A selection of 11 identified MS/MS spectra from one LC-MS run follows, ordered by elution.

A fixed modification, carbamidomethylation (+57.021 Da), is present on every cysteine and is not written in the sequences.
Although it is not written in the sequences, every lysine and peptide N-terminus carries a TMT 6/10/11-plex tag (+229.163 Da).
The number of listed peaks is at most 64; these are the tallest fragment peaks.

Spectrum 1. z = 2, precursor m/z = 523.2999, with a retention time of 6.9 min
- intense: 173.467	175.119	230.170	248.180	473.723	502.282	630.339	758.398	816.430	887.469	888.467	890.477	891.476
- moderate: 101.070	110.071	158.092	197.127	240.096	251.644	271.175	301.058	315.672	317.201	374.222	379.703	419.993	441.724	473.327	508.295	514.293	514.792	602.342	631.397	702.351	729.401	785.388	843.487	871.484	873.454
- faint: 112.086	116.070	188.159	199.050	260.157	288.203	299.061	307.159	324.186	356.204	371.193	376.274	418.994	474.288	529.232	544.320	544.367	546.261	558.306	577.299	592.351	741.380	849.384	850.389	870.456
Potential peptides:
1. SGQQQLR (confidence 99%)
Elemental formula: C40[13C]4H77N14[15N]O14 | Theoretical neutral mass: 1044.5879 Da | Explained intensity: 36% | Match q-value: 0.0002
Fragment matches: imm(Q) = 101.07 | imm(R-NH3) = 112.09 | y1-NH3 = 158.09 | y1 = 175.12 | cleaved tag = 230.17 | y2-NH3 = 271.18 | y2 = 288.20 | b1 = 317.20 | b2 = 374.22 | a3 = 474.29 | b3 = 502.28 | precursor-H2O 2+ = 514.29 | precursor-NH3 2+ = 514.79 | y4 = 544.32 | a4 = 602.34 | b4 = 630.34 | y6 = 729.40 | b5 = 758.40 | a6 = 843.49 | b6 = 871.48

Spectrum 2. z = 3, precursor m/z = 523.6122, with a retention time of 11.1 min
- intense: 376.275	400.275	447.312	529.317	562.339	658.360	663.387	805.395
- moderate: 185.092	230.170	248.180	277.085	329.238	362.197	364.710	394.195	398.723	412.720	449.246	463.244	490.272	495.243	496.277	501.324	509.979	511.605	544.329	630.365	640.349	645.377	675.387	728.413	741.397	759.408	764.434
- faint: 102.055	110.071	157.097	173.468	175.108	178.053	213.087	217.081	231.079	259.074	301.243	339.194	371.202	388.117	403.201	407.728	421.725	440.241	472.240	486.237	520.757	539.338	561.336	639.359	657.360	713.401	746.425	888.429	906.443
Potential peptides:
1. VAEEM[+15.9949]TTDAK (confidence 99%)
Elemental formula: C60[13C]8H115N13[15N]2O24S | Theoretical neutral mass: 1567.8169 Da | Explained intensity: 74% | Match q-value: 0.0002
Fragment matches: imm(E) = 102.06 | TD internal = 217.08 | cleaved tag = 230.17 | EM[+15.9949]-H2O internal = 259.07 | EM[+15.9949] internal = 277.09 | a1 = 301.24 | b1 = 329.24 | y1 = 376.28 | b2 = 400.28 | y2 = 447.31 | a3 = 501.32 | y7 2+ = 520.76 | b3 = 529.32 | y3-H2O = 544.33 | y3 = 562.34 | a4 = 630.37 | b4-H2O = 640.35 | y4-H2O = 645.38 | b4 = 658.36 | y4 = 663.39 | b5-CH4SO = 741.40 | y5-H2O = 746.43 | y5 = 764.43 | b5 = 805.40 | b6-H2O = 888.43 | b6 = 906.44

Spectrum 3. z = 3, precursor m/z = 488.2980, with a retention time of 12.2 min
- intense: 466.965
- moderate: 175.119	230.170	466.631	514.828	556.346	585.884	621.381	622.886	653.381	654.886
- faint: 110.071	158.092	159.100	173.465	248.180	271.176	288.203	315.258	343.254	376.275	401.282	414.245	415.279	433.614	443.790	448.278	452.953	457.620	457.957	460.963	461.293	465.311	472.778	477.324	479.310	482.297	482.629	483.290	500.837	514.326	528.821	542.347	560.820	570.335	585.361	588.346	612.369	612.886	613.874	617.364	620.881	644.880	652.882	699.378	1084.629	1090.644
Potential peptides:
1. IKEGAAM[+15.9949]IR (confidence 99%)
Elemental formula: C58[13C]8H117N15[15N]2O17S | Theoretical neutral mass: 1461.8743 Da | Explained intensity: 54% | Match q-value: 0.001
Fragment matches: y1-NH3 = 158.09 | y1 = 175.12 | cleaved tag = 230.17 | y2-NH3 = 271.18 | y2 = 288.20 | a1 = 315.26 | b1 = 343.25 | b3 2+ = 415.28 | b4 2+ = 443.79 | precursor-CH4SO 3+ = 466.97 | b5 2+ = 479.31 | precursor-H2O 3+ = 482.30 | precursor-H2O 3+ isotope = 482.63 | b6 2+ = 514.83 | y8-CH4SO 2+ = 528.82 | y8 2+ = 560.82 | y6-CH4SO = 570.34 | b7 2+ = 588.35 | y7-CH4SO = 699.38

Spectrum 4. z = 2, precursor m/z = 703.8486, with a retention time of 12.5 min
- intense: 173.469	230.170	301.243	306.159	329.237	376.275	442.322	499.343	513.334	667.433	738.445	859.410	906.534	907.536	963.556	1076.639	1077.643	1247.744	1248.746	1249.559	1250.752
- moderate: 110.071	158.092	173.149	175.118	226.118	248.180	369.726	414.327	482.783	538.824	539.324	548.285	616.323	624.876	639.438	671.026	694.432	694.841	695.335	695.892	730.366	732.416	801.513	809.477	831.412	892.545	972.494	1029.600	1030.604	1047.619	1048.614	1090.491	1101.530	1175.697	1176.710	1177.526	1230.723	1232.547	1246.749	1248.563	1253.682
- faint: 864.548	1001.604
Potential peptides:
1. SNANNELEMR (confidence 90%)
Elemental formula: C53[13C]4H96N17[15N]O21S | Theoretical neutral mass: 1405.6823 Da | Explained intensity: 20% | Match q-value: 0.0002
Fragment matches: y1-NH3 = 158.09 | y1 = 175.12 | cleaved tag = 230.17 | y2 = 306.16 | y4 = 548.29 | b4 = 616.32 | precursor-H2O 2+ = 694.84 | precursor-NH3 2+ = 695.34 | b5 = 730.37 | a6 = 831.41 | b6 = 859.41 | b7 = 972.49 | y9 = 1090.49 | b8 = 1101.53
Probably co-isolated: VLGPAPQHK (2+, m/z 702.94): y1 = 376.28 | b2 = 442.32 | b3 = 499.34 | y2 = 513.33 | b5 = 667.43 | y4 = 738.45 | y5 = 809.48 | b7 = 892.55 | y6 = 906.53 | y7 = 963.56 | b8 = 1029.60 | y8 = 1076.64

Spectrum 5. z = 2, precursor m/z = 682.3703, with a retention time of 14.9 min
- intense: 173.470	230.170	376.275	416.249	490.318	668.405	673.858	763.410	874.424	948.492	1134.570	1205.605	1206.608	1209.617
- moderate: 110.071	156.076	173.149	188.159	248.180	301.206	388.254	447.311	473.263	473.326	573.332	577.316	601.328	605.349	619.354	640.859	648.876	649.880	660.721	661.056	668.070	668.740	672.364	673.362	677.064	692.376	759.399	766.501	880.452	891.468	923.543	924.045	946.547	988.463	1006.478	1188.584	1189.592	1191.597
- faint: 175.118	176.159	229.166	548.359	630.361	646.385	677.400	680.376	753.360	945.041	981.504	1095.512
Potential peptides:
1. WGQASDNK (confidence 99%)
Elemental formula: C54[13C]8H96N14[15N]2O18 | Theoretical neutral mass: 1362.7298 Da | Explained intensity: 43% | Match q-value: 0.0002
Fragment matches: cleaved tag = 230.17 | y1 = 376.28 | a1 = 388.25 | b1 = 416.25 | y2 = 490.32 | a3 = 573.33 | b3 = 601.33 | y3 = 605.35 | b4 = 672.36 | precursor-H2O 2+ = 673.36 | precursor-NH3 2+ = 673.86 | y4 = 692.38 | b5 = 759.40 | y5 = 763.41 | b6 = 874.42 | y6 = 891.47 | y7 = 948.49 | b7 = 988.46

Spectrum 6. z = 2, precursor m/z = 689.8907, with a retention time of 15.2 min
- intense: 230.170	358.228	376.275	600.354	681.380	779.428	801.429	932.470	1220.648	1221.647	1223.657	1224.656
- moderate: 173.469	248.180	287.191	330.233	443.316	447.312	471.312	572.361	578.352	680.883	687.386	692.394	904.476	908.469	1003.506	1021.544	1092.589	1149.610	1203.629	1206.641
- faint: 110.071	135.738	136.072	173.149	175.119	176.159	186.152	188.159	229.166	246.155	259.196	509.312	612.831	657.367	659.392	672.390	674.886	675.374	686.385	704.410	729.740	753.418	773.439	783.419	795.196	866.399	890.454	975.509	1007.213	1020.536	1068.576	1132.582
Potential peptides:
1. GALESNMAK (confidence 99%)
Elemental formula: C53[13C]8H105N13[15N]2O18S | Theoretical neutral mass: 1377.7692 Da | Explained intensity: 54% | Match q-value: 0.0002
Fragment matches: cleaved tag = 230.17 | a1 = 259.20 | b1 = 287.19 | a2 = 330.23 | b2 = 358.23 | y1 = 376.28 | a3 = 443.32 | y2 = 447.31 | b3 = 471.31 | a4 = 572.36 | y3 = 578.35 | b4 = 600.35 | a5 = 659.39 | y4-NH3 = 675.37 | precursor-H2O 2+ = 680.88 | precursor-NH3 2+ = 681.38 | b5 = 687.39 | y4 = 692.39 | a6 = 773.44 | y5 = 779.43 | b6-H2O = 783.42 | b6 = 801.43 | y6-H2O = 890.45 | a7 = 904.48 | y6 = 908.47 | b7 = 932.47 | a8 = 975.51 | b8 = 1003.51 | y7 = 1021.54 | y8 = 1092.59

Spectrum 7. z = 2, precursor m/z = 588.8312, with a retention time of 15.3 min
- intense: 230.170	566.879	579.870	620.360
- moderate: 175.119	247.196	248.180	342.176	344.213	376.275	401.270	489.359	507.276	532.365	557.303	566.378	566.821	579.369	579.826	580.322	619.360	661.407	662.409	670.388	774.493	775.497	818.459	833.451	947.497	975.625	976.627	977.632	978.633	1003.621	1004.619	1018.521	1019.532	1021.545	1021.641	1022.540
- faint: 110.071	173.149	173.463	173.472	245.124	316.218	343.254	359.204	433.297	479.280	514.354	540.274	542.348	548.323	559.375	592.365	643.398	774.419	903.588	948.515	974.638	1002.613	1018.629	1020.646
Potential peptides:
1. NYLPTPSR (confidence 95%)
Elemental formula: C50[13C]4H86N13[15N]O15 | Theoretical neutral mass: 1175.6502 Da | Explained intensity: 28% | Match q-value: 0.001
Fragment matches: y1 = 175.12 | cleaved tag = 230.17 | y2-NH3 = 245.12 | a1 = 316.22 | y3-NH3 = 342.18 | b1 = 344.21 | y3 = 359.20 | a2 = 479.28 | b2 = 507.28 | y5-NH3 = 540.27 | y5 = 557.30 | precursor-H2O 2+ = 579.83 | precursor-NH3 2+ = 580.32 | a3 = 592.37 | b3 = 620.36 | y6 = 670.39 | b5 = 818.46 | y7 = 833.45

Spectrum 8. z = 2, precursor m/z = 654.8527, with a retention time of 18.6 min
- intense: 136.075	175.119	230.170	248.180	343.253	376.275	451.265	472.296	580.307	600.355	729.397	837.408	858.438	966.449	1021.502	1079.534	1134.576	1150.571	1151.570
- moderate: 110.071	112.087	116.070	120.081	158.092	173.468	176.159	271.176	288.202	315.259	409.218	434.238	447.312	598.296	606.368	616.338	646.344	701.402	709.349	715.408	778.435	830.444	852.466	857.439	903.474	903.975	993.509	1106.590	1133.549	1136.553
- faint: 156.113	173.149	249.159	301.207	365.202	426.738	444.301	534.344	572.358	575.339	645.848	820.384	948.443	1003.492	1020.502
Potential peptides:
1. LEQEEYLR (confidence 99%)
Elemental formula: C55[13C]4H94N13[15N]O19 | Theoretical neutral mass: 1307.6924 Da | Explained intensity: 63% | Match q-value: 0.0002
Fragment matches: imm(R-NH3) = 112.09 | imm(Y) = 136.08 | y1-NH3 = 158.09 | y1 = 175.12 | cleaved tag = 230.17 | y2-NH3 = 271.18 | y2 = 288.20 | a1 = 315.26 | b1 = 343.25 | y3-NH3 = 434.24 | a2 = 444.30 | y3 = 451.27 | b2 = 472.30 | a3 = 572.36 | y4 = 580.31 | b3 = 600.36 | precursor-H2O 2+ = 645.85 | precursor-NH3 2+ = 646.34 | a4 = 701.40 | y5 = 709.35 | b4 = 729.40 | y6-NH3 = 820.38 | a5 = 830.44 | y6 = 837.41 | b5 = 858.44 | y7-H2O = 948.44 | y7 = 966.45 | a6 = 993.51 | b6-H2O = 1003.49 | b6 = 1021.50 | a7 = 1106.59 | b7 = 1134.58

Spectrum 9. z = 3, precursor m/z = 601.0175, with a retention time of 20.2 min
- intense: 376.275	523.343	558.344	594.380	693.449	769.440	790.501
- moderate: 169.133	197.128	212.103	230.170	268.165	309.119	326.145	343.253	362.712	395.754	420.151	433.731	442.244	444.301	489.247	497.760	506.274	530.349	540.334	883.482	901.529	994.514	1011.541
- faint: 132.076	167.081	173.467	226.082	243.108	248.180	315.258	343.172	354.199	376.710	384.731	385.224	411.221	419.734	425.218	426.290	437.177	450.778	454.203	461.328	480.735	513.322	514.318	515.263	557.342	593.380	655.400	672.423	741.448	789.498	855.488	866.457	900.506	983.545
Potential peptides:
1. ITNPNNQPVAFK (confidence 99%)
Elemental formula: C76[13C]8H135N19[15N]2O22 | Theoretical neutral mass: 1800.0300 Da | Explained intensity: 76% | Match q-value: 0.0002
Fragment matches: PV-CO internal = 169.13 | PV internal = 197.13 | NP internal = 212.10 | cleaved tag = 230.17 | NQ internal = 243.11 | PVA internal = 268.17 | a1 = 315.26 | NPN internal = 326.15 | b1 = 343.25 | y1 = 376.28 | y5 2+ = 395.75 | b2-H2O = 426.29 | b2 = 444.30 | PNNQ internal = 454.20 | y2 = 523.34 | a3 = 530.35 | b3-H2O = 540.33 | b3 = 558.34 | y3 = 594.38 | b4 = 655.40 | y4 = 693.45 | a5 = 741.45 | b5 = 769.44 | y5 = 790.50 | a6 = 855.49 | b6-NH3 = 866.46 | b6 = 883.48 | y6-NH3 = 901.53 | a7 = 983.55 | b7-NH3 = 994.51 | b7 = 1011.54

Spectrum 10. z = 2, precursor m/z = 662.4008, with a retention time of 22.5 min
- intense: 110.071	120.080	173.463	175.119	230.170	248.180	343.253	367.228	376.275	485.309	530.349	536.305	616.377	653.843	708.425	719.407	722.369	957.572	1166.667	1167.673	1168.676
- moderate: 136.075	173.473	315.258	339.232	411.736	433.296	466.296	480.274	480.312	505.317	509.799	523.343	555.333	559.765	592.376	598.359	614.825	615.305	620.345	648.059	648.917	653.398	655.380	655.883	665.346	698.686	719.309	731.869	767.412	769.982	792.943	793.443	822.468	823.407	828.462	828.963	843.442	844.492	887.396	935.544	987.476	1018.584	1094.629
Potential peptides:
1. HLLDNLTLR (confidence 99%)
Elemental formula: C56[13C]4H103N16[15N]O16 | Theoretical neutral mass: 1322.7873 Da | Explained intensity: 35% | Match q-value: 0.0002
Fragment matches: imm(H) = 110.07 | y1 = 175.12 | cleaved tag = 230.17 | a1 = 339.23 | b1 = 367.23 | b5 2+ = 411.74 | b2 = 480.31 | y4-NH3 = 485.31 | b7-H2O 2+ = 509.80 | y5-H2O = 598.36 | y5 = 616.38 | precursor-H2O 2+ = 653.40 | b4 = 708.43 | b5 = 822.47 | y7 = 844.49 | b6 = 935.54 | y8 = 957.57 | b7-H2O = 1018.58

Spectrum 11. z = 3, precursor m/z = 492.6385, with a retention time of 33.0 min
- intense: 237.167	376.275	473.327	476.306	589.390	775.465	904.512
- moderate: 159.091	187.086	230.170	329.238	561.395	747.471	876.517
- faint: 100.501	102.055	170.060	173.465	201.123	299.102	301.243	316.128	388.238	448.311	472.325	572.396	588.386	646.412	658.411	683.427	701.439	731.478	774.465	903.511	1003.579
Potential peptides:
1. VFIWEVPK (confidence 99%)
Elemental formula: C68[13C]8H116N12[15N]2O15 | Theoretical neutral mass: 1474.8954 Da | Explained intensity: 92% | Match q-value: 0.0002
Fragment matches: imm(E) = 102.06 | imm(W) = 159.09 | cleaved tag = 230.17 | y2 2+ = 237.17 | a1 = 301.24 | WE internal = 316.13 | b1 = 329.24 | y1 = 376.28 | a2 = 448.31 | y2 = 473.33 | b2 = 476.31 | a3 = 561.40 | y3 = 572.40 | b3 = 589.39 | y4-H2O = 683.43 | y4 = 701.44 | a4 = 747.47 | b4 = 775.47 | a5 = 876.52 | b5 = 904.51 | b6 = 1003.58

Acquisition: This sample is of Thermochaetoides thermophila origin. The sample: strain: CGMCC 3.17990; material: mycelium; medium: CCM medium; time: 3 days growth; temperature: 30, 50 and 55 °C mixed in one TMT set; fraction: 3. Enzymatic digestion was performed using trypsin. Precursors were fragmented using HCD; instrument: Q Exactive Plus.